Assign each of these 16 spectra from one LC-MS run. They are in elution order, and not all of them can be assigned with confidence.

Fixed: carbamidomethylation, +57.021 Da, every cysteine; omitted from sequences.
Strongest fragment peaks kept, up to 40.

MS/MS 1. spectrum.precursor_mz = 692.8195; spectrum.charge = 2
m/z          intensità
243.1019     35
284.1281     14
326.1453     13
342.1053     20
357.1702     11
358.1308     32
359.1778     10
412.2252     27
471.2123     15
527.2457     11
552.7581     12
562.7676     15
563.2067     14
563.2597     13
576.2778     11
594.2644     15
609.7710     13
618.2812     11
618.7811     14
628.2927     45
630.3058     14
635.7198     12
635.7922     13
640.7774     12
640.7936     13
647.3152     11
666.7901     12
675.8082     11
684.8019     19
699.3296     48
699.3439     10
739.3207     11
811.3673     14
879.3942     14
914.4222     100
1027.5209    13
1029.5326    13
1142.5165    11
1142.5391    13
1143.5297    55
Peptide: NQDLSQATDHQK
Chance of being right: 99%
Mods: none
Peak identities:
- y3, 412.2252
- y4, 527.2457
- y5, 628.2927
- y6, 699.3439
- y8, 914.4222
- y9, 1027.5209
- y10, 1142.5391
- y11^2+, 635.7922
- b2, 243.1019
- b3, 358.1308
- b4, 471.2123
- y10-18^2+, 562.7676
- y10-17^2+, 563.2597
- b7-18, 739.3207
- int. QDL, 357.1702

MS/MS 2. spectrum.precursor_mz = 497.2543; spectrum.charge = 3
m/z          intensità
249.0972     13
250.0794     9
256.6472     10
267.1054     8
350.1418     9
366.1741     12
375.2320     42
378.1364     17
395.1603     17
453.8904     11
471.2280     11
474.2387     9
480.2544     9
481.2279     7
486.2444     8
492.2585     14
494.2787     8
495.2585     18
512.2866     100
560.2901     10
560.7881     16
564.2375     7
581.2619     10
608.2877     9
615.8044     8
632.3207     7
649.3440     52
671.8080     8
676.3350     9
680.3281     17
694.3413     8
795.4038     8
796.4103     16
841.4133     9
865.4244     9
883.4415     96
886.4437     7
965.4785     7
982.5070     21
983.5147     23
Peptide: LQEHVSFHHSIR
Chance of being right: 99%
Mods: none
Peak identities:
- y3, 375.2320
- y4, 512.2866
- y4^2+, 256.6472
- y5, 649.3440
- y6, 796.4103
- y7, 883.4415
- y8, 982.5070
- y9^2+, 560.2901
- b6, 694.3413
- b7, 841.4133
- y4-18, 494.2787
- y4-17, 495.2585
- y5-17, 632.3207
- y7-18, 865.4244
- y8-17, 965.4785
- y10-18^2+, 615.8044
- y11-17^2+, 680.3281
- b6-18, 676.3350
- b8-17^2+, 481.2279
- int. EH-18, 249.0972
- int. EH, 267.1054
- int. EHV, 366.1741
- int. QEH, 395.1603
- int. HVSF, 471.2280
- y8 M+1, 983.5147

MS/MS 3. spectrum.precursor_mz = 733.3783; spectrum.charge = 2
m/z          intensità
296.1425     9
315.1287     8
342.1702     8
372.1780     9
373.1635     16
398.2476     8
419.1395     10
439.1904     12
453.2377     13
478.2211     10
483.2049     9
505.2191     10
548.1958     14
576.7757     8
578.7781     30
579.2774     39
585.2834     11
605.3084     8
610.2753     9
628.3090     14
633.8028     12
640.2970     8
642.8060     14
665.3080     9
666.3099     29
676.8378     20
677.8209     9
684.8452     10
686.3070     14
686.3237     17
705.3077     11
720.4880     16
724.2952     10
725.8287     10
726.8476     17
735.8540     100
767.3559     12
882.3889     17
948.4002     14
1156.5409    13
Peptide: IPVPQQVAQDQDK
Chance of being right: 90%
Mods: none
Peak identities:
- y4, 505.2191
- y10, 1156.5409
- y10^2+, 578.7781
- y11^2+, 628.3090
- y12^2+, 676.8378
- y3-18, 372.1780
- y3-17, 373.1635
- y6-18, 686.3070
- y10^2+ M+1, 579.2774

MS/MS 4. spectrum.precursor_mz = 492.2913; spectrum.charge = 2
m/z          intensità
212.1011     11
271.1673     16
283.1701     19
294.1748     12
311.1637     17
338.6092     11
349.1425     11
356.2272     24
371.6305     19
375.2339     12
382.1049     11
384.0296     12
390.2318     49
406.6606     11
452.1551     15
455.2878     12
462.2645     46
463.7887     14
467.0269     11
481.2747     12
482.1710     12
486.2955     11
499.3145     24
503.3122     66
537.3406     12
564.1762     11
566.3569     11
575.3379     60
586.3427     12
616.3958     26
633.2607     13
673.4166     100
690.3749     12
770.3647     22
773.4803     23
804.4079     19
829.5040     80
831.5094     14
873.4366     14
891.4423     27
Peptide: GPGVGLLGVSK
Chance of being right: 99%
Mods: none
Peak identities:
- y4, 390.2318
- y5, 503.3122
- y6, 616.3958
- y7, 673.4166
- y9, 829.5040
- y10^2+, 463.7887
- b3, 212.1011
- b4, 311.1637
- b6, 481.2747
- y5-17, 486.2955

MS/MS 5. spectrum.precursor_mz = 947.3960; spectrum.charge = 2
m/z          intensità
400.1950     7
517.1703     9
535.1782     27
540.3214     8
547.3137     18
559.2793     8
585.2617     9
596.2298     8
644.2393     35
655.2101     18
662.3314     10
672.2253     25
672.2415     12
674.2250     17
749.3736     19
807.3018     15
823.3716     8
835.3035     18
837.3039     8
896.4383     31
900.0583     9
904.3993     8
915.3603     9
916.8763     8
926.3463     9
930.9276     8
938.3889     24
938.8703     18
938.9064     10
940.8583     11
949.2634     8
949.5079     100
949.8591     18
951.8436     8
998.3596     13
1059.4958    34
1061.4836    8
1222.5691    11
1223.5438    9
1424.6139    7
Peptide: SCATDHYYFSDLTTGR
Chance of being right: 90%
Mods: only the fixed ones
Peak identities:
- y5, 547.3137
- y6, 662.3314
- y7, 749.3736
- y8, 896.4383
- y9, 1059.4958
- y10, 1222.5691
- b5, 535.1782
- b6, 672.2415
- b7, 835.3035
- b8, 998.3596
- b5-18, 517.1703
- a6, 644.2393
- a7, 807.3018
- parent-18^2+, 938.3889
- parent-17^2+, 938.8703

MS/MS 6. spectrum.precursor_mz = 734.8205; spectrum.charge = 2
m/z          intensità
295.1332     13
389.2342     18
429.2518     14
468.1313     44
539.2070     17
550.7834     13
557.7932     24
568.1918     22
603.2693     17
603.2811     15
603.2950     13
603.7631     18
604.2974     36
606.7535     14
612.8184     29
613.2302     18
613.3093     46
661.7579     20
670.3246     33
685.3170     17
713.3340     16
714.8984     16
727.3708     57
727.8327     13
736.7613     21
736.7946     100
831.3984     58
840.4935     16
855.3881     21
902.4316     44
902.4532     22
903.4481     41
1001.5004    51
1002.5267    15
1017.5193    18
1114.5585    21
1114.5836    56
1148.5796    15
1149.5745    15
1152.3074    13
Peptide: CCFVALDPTEEK
Chance of being right: 90%
Mods: only the fixed ones
Peak identities:
- y5, 603.2950
- y7, 831.3984
- y8, 902.4532
- y9, 1001.5004
- y10, 1148.5796
- b3, 468.1313
- y10 M+1, 1149.5745

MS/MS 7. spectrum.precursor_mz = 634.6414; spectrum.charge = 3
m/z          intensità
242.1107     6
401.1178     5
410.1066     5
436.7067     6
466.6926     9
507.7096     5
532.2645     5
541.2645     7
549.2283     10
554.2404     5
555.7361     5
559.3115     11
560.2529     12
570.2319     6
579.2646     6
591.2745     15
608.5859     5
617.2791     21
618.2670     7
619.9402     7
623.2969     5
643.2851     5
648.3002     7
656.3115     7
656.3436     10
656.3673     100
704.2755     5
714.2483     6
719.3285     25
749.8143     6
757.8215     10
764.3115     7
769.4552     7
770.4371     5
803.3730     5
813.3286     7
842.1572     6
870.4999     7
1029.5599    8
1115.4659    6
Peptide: FHFQGPCGTTLPEALAR
Chance of being right: 90%
Mods: only the fixed ones
Peak identities:
- y5, 559.3115
- y6, 656.3673
- y7, 769.4552
- y8, 870.4999
- b4, 560.2529
- b5, 617.2791
- b9-18^2+, 507.7096
- b10-18, 1115.4659
- a4, 532.2645

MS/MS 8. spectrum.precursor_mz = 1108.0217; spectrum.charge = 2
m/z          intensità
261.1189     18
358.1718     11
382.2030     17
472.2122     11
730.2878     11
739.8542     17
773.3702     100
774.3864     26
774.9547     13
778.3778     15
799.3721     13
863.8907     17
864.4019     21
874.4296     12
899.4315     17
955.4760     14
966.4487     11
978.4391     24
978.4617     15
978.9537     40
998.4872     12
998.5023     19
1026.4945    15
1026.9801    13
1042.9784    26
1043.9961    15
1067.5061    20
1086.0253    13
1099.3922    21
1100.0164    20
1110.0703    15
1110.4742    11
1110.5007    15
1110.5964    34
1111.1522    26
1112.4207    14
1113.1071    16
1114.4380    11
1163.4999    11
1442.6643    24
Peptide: YPPGGTPVEVSKDDPGEVMQL
Chance of being right: 90%
Mods: none
Peak identities:
- y14^2+, 773.3702
- y20^2+, 1026.4945
- b2, 261.1189
- b3, 358.1718
- b5, 472.2122
- b14, 1442.6643
- b19^2+, 978.4617
- y16-17^2+, 863.8907

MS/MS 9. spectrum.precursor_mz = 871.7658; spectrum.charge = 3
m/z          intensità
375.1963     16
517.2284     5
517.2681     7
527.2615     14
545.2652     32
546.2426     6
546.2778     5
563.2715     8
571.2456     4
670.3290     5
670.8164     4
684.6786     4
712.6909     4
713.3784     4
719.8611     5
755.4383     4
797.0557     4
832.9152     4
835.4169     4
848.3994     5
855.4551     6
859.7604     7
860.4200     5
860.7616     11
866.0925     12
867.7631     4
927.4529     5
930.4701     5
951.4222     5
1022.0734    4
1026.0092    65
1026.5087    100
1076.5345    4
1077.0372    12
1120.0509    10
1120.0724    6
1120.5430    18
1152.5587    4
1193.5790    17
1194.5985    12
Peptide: LNFSTPTSTNIVSVCHAAGLGPVDR
Chance of being right: 90%
Mods: only the fixed ones
Peak identities:
- y7, 713.3784
- y9, 855.4551
- y11, 1152.5587
- y16^2+, 832.9152
- y20^2+, 1026.0092
- y21^2+, 1076.5345
- y22^2+, 1120.0509
- y23^2+, 1193.5790
- b3, 375.1963
- b5, 563.2715
- b8, 848.3994
- b5-18, 545.2652
- b5-17, 546.2426
- parent-17^3+, 866.0925
- y20^2+ M+1, 1026.5087
- y22^2+ M+1, 1120.5430

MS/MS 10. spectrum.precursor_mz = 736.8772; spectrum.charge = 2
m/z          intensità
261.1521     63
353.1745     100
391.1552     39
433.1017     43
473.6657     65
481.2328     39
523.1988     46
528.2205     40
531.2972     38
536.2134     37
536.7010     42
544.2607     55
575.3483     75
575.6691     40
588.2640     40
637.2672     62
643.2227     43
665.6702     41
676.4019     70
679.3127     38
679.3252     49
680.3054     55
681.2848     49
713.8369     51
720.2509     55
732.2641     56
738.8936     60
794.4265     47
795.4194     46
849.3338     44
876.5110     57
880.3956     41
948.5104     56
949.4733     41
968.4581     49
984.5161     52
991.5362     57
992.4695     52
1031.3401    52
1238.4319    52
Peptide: [Gln->pyro-Glu]-QQLEDTVTPIFAK
Chance of being right: 90%
Mods: cyclisation to pyroglutamate on the N-terminus
Peak identities:
- y5, 575.3483
- y6, 676.4019
- y8, 876.5110
- y9, 991.5362
- b6-17, 681.2848
- b8-18, 880.3956

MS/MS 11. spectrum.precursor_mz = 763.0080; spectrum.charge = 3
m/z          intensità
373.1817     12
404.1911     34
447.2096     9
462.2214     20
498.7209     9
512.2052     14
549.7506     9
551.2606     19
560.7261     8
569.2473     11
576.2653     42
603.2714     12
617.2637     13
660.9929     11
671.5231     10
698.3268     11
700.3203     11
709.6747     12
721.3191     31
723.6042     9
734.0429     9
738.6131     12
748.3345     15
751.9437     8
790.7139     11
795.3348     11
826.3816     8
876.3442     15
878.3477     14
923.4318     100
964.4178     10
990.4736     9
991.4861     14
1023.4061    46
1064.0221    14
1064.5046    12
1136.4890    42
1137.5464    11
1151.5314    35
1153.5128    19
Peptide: TNSSHYGEFLPMPQFFPCK
Chance of being right: 90%
Mods: only the fixed ones
Peak identities:
- y3, 404.1911
- y4, 551.2606
- y5, 698.3268
- y6, 826.3816
- y7, 923.4318
- y7^2+, 462.2214
- y9, 1151.5314
- y9^2+, 576.2653
- b8, 876.3442
- b9, 1023.4061
- b9^2+, 512.2052
- b10, 1136.4890
- int. PQF, 373.1817

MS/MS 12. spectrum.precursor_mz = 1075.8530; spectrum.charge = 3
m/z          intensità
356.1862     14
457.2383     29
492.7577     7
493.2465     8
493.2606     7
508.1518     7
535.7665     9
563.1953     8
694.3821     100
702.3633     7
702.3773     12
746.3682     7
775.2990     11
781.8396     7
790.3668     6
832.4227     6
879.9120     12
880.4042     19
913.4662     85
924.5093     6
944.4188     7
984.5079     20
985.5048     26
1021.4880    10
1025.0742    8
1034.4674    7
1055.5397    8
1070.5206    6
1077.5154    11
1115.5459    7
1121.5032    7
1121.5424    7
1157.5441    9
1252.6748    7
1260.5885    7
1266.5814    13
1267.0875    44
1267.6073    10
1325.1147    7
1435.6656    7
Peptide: GGIQPQIPGGYALSQPVSCMEAAPNPTESLR
Chance of being right: 90%
Mods: only the fixed ones
Peak identities:
- y6, 702.3773
- y8, 913.4662
- y8^2+, 457.2383
- y9, 984.5079
- y9^2+, 492.7577
- y10, 1055.5397
- y14^2+, 781.8396
- y16^2+, 879.9120
- y24^2+, 1266.5814
- y27^2+, 1435.6656
- b4, 356.1862
- b7, 694.3821
- b13, 1252.6748
- y20-18^2+, 1070.5206
- int. SCME, 508.1518
- y9^2+ M+1, 493.2606

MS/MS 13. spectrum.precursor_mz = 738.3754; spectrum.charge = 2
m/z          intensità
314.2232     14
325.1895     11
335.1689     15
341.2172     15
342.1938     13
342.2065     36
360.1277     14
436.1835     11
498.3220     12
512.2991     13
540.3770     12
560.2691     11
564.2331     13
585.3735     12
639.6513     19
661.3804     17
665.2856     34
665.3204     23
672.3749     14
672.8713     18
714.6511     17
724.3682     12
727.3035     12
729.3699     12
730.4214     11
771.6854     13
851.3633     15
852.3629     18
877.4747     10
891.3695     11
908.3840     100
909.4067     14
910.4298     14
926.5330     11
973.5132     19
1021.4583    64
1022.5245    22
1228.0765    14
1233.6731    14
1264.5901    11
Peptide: LVELLGWTEEMR
Chance of being right: 90%
Mods: none
Peak identities:
- y4, 564.2331
- y5, 665.2856
- y6, 851.3633
- y7, 908.3840
- y8, 1021.4583
- parent-18^2+, 729.3699

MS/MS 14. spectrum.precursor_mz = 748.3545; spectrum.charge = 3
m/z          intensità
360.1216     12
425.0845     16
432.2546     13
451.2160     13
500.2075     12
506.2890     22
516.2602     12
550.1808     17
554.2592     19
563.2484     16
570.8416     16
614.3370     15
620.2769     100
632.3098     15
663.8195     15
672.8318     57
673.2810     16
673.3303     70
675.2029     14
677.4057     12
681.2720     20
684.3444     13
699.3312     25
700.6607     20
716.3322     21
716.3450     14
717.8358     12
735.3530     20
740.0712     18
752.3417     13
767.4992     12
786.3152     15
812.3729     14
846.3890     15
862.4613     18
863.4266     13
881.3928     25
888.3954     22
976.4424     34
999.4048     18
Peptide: GYYSDILSPGTLDQLGEVCR
Chance of being right: 60%
Peak identities:
- y4, 563.2484
- y5, 620.2769
- y8, 976.4424
- y12^2+, 672.8318
- y13^2+, 716.3450
- b7, 812.3729
- y6-17, 716.3322
- y12-18^2+, 663.8195
- b6-18, 681.2720
- b8-18, 881.3928
- y12^2+ M+1, 673.3303

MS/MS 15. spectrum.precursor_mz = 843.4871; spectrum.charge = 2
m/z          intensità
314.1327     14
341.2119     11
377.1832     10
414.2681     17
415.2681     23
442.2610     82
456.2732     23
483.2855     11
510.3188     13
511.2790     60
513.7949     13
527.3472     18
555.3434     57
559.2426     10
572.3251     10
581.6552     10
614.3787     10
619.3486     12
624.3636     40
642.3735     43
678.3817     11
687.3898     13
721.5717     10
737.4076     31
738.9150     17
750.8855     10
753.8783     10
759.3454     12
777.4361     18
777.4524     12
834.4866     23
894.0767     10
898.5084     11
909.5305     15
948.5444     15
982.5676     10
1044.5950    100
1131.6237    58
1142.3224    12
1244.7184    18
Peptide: VLTGALSPGLAADFLLK
Chance of being right: 90%
Mods: none
Peak identities:
- y7, 777.4361
- y10, 1044.5950
- y11, 1131.6237
- y12, 1244.7184
- y15^2+, 737.4076
- b5, 442.2610
- b6, 555.3434
- b7, 642.3735
- b10, 909.5305
- y10-18^2+, 513.7949
- b7-18, 624.3636
- a5, 414.2681
- a6, 527.3472
- a7, 614.3787
- parent-18^2+, 834.4866

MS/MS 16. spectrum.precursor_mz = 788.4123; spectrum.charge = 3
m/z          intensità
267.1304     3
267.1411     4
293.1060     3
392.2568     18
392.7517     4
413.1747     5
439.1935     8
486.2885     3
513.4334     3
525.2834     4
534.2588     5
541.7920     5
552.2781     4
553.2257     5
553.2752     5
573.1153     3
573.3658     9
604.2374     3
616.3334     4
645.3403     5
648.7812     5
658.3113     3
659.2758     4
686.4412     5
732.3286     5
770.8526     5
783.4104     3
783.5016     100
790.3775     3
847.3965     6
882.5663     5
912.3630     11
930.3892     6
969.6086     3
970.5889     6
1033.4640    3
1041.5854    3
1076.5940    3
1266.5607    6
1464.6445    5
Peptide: FFGSLPESWASGQSVPLVTVVR
Chance of being right: 90%
Mods: none
Peak identities:
- y5, 573.3658
- y6, 686.4412
- y7, 783.5016
- y7^2+, 392.2568
- y8, 882.5663
- y9, 969.6086
- b4, 439.1935
- b5, 552.2781
- b12, 1266.5607
- b5-18, 534.2588
- b8-18, 847.3965
- b9-18, 1033.4640
- b14-17, 1464.6445

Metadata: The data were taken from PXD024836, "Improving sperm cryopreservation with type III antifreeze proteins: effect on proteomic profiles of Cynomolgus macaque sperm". The protein sample was treated with trypsin for digestion. Spectra from timsTOF Pro.